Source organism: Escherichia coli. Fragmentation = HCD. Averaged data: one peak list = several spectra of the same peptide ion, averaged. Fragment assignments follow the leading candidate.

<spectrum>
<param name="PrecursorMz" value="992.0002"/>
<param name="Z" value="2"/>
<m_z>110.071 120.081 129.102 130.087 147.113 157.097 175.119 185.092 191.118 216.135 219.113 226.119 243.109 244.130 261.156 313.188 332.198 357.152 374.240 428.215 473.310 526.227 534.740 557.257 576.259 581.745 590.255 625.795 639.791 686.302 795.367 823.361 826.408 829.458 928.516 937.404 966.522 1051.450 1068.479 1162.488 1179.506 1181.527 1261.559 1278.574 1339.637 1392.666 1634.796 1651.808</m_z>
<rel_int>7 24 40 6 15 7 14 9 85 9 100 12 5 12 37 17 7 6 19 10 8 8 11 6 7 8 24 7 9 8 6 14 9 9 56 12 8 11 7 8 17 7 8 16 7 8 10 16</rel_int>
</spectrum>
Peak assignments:
- y(1) +K, 147.11
- y(2) +N, 261.16
- y(3) +L, 374.24
- y(4) +V, 473.31
- y(7) +NNQ, 829.46
- y(8) +H, 966.52
- y(11) +DEE, 1339.64
- y(14) +PSK, 1651.81
- y(14)(2+), 826.41
- b(2) +AF, 219.11
- b(3) +I, 332.20
- y(1)-H2O, 129.10
- y(1)-NH3, 130.09
- y(2)-NH3, 244.13
- y(14)-NH3, 1634.80
- b(11)-H2O(2+), 625.80
- a(2), 191.12
- internal-PS-CO, 157.10
- internal-PS, 185.09
- internal-SK, 216.14
- internal-NQ, 243.11
- internal-PSK, 313.19
- internal-NNQ, 357.15
- internal-PSKD, 428.22
- internal-PSKDE, 557.26
- internal-PSKDEE, 686.30
- immonium H, 110.07
- immonium F, 120.08
Peptide: AFIPSKDEEHNNQVLNK - almost certain
Elemental formula: C86H135N25O29; Monoisotopic mass: 1981.9858 Da; Cleavages seen: 9 of 16; Protein match: Malate synthase A (aceB, P08997); Protein's organism: Escherichia coli